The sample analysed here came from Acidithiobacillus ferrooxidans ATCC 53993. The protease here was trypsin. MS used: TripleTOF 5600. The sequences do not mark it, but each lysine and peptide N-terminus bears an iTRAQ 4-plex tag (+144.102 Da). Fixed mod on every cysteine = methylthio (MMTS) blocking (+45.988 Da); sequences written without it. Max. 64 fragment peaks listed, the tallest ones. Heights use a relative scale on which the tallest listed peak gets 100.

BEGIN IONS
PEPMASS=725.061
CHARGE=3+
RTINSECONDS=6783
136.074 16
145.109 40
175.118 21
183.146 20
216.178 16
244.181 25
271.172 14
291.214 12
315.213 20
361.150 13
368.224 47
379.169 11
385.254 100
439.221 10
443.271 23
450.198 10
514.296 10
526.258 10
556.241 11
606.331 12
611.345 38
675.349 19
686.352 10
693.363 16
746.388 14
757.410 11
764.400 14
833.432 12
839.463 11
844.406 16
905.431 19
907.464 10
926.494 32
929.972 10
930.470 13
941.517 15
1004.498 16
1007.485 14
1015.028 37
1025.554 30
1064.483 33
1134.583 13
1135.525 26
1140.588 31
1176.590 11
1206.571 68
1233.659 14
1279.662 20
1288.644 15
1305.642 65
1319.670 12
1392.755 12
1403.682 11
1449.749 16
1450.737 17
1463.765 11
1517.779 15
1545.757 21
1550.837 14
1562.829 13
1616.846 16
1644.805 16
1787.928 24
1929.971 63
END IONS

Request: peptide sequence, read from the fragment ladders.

A precursor at m/z 725.061 with charge 3+ means a neutral mass of 2172.161 Da.

y series, C-terminal residue first, counted from water plus a proton (19.018):
y1 175.118: +156.100 = R
y3 385.254: +210.136 = a gap, perhaps L/I + P
y4 514.296: +129.042 = E
y5 611.345: +97.049 = P
y7 839.463: +228.118 = a gap, perhaps D + L/I, or E + V
y8 926.494: +87.031 = S
y9 1025.554: +99.060 = V
y10 1140.588: +115.034 = D
y ion 1787.928: +647.340 = a stretch that the mass alone does not identify
Gap from the last y ion to MH+: 385.24 = a gap, perhaps L/I + Q, after taking off the terminal +144.10

b series, read from the N-terminus, beginning at a proton (1.007):
b1 244.181: +243.174 = V with the terminal +144.10
b2 315.213: +71.032 = A
b ion 443.271: +128.058 = a gap, perhaps Q, or A + G
b ion 606.331: +163.060 = Y
b ion 693.363: +87.032 = S
b ion 764.400: +71.037 = A
b ion 1449.749: +685.349 = a stretch that the mass alone does not identify
b ion 1562.829: +113.080 = L/I

Across the two ladders, b 315.213 to the complement of y 1787.928: 71.03 = A
Across the two ladders, b 443.271 to the complement of y 1787.928: 57.02 = G
Across the two ladders, b 764.400 to the complement of y 1140.588: 269.19 = a gap, perhaps L/I + R
Across the two ladders, b 1449.749 to the complement of y 839.463: 115.04 = D

Result: VAAGYSA{269.19}DVSDLPE{210.136}R, incomplete where a mass is shown. L is written for L/I.

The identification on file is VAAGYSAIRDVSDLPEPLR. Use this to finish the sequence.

269.19 = IR (calculated 269.185)
210.136 = PL (calculated 210.137)
The peptide's calculated mass is 2172.166 Da.

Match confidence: 99%
Peaks accounted for: 175.118 = y1; 385.254 = y3; 514.296 = y4; 611.345 = y5; 839.463 = y7; 926.494 = y8; 1025.554 = y9; 1140.588 = y10; 1787.928 = y16; 929.972 = y17²⁺; 1929.971 = y18; 244.181 = b1; 315.213 = b2; 443.271 = b4; 606.331 = b5; 693.363 = b6; 764.400 = b7; 1449.749 = b13; 1562.829 = b14; 271.172 = y2-NH3; 368.224 = y3-NH3; 1279.662 = y11-NH3; 1392.755 = y12-NH3; 1463.765 = y13-NH3; 1550.837 = y14-NH3; 675.349 = b6-H2O; 746.388 = b7-H2O; 216.178 = a1; 136.074 = Y immonium; 145.109 = whole tag; 930.470 = y17²⁺ 13C